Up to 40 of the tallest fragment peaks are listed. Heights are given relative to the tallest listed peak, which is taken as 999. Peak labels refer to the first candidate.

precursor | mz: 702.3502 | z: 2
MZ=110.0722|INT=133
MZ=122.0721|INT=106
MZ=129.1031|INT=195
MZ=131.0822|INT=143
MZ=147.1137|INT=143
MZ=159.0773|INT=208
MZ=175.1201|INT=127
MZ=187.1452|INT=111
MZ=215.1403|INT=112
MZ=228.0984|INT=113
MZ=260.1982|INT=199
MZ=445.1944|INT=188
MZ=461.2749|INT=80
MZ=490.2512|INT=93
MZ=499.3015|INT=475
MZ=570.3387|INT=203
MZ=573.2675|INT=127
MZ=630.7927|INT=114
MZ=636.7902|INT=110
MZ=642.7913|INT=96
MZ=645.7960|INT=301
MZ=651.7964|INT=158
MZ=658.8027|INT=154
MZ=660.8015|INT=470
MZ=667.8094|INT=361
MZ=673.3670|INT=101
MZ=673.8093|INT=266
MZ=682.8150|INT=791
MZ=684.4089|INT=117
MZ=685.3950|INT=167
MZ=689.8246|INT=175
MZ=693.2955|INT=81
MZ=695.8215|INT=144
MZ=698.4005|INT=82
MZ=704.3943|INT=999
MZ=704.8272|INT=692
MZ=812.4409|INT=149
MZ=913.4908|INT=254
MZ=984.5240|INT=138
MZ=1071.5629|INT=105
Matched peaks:
175.1201 y1
499.3015 y5
570.3387 y6
698.4005 y7
812.4409 y8
913.4908 y9
984.5240 y10
1071.5629 y11
159.0773 b2
228.0984 b3-H2O
131.0822 a2
Candidate sequences:
1. SASSSATNQAPGGLR, firm
Mass error: +4.1 ppm
Share of listed intensity explained: 23%
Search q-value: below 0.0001
Protein match: Protein transport protein Sec61 subunit beta (CAALFM_CR01490CA, A0A1D8PRY9)
Residues: 2-16

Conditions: Organism of origin: Candida albicans. Experimental condition: material: isolated mitochondria; extract: FASP trypsin digest. The protein sample was treated with trypsin for digestion. Fragmentation was carried out by HCD, with LTQ Orbitrap Elite as the instrument.